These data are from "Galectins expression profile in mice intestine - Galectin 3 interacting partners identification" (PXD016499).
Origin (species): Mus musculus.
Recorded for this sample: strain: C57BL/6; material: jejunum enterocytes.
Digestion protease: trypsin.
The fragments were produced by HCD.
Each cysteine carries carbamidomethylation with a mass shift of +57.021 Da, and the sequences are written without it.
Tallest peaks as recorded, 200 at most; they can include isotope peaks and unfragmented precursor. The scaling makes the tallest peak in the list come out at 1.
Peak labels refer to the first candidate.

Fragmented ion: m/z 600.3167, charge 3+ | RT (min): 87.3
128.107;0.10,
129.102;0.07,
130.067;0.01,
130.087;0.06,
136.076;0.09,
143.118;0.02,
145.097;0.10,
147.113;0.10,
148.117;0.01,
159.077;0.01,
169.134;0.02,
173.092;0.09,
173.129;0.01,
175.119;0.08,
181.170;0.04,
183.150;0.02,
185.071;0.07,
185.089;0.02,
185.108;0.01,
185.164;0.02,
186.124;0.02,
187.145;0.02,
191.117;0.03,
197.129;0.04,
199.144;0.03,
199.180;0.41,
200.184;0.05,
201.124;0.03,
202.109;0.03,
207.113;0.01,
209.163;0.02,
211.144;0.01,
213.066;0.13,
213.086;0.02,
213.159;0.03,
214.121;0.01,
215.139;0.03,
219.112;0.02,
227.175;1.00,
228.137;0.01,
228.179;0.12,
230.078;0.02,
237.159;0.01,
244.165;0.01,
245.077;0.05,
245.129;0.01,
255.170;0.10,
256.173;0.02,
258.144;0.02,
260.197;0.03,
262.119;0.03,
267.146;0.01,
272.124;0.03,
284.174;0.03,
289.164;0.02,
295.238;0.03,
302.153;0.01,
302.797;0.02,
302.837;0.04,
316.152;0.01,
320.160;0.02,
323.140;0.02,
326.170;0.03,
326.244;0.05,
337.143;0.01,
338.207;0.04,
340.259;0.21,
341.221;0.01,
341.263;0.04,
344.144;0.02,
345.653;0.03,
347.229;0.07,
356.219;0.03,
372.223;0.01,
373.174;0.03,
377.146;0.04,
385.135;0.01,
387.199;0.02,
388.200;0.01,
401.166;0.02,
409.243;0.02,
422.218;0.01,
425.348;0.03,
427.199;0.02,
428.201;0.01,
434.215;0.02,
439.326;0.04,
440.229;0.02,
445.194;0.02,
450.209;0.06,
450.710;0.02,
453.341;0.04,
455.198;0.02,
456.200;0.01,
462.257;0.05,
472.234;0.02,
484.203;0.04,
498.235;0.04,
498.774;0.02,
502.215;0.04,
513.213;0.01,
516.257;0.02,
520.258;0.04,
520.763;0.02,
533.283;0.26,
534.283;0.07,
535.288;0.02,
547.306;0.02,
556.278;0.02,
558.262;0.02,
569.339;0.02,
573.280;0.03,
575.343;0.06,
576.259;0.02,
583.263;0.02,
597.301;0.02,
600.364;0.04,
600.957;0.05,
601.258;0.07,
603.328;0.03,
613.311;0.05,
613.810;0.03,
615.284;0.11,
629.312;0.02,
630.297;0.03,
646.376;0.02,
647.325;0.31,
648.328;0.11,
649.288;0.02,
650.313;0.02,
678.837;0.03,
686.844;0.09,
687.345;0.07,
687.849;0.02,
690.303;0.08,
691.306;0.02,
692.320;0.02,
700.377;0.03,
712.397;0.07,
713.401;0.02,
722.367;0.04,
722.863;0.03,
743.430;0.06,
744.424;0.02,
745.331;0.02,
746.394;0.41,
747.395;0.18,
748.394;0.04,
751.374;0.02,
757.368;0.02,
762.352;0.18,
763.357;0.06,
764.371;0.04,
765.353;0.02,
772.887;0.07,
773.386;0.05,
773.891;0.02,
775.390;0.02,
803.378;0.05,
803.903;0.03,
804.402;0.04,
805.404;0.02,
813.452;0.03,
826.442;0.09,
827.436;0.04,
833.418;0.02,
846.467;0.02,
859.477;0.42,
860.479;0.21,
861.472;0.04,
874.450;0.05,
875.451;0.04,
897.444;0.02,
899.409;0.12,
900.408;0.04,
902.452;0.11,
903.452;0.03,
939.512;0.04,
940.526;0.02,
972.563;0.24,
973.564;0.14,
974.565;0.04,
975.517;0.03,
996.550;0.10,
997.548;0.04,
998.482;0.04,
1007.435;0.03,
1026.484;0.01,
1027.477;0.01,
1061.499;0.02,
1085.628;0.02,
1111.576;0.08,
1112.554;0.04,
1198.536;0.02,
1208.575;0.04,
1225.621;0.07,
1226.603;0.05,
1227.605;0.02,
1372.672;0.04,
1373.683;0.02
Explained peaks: 147.113 = y1 +K, 260.197 = y2 +L, 347.229 = y3 +S, 462.257 = y4 +D, 575.343 = y5 +L, 712.397 = y6 +H, 826.442 = y7 +N, 939.512 = y8 +L, 996.550 = y9 +G, 498.774 = y9++, 1111.576 = y10 +D, 1225.621 = y11 +N, 613.311 = y11++, 1372.672 = y12 +F, 686.844 = y12++, 722.367 = y13++ +A, 772.887 = y14++ +T, 255.170 = b2 +[Acetyl]-VI, 356.219 = b3 +T, 129.102 = y1-H2O, 130.087 = y1-NH3, 1208.575 = y11-NH3, 764.371 = y14-NH3++, 237.159 = b2-H2O, 338.207 = b3-H2O, 409.243 = b4-H2O, 227.175 = a2, 316.152 = int(LDS), 320.160 = int(TAF), 377.146 = int(FND), 422.218 = int(GLNH), 148.117 = y1 isotope, 228.179 = a2 isotope, 256.173 = b2 isotope, 613.810 = y11++ isotope, 687.345 = y12++ isotope, 687.849 = y12++ 2nd isotope, 713.401 = y6 isotope, 722.863 = y13++ isotope, 773.386 = y14++ isotope, 773.891 = y14++ 2nd isotope, 997.548 = y9 isotope, 1373.683 = y12 isotope
What it could be:
1. [Acetyl]-VITAFNDGLNHLDSLK (fairly high, 85%)
Modified residues: acetylation on the N-terminus
Elemental formula: C80H127N21O26
Calculated monoisotopic mass: 1797.9261 Da
Mass error: +1.2 ppm
Share of listed intensity explained: 28%
Cleavages seen: 14 of 15
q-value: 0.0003
Neutral mass: 1797.928 Da
Order not fixed by the main ion series: V1-I2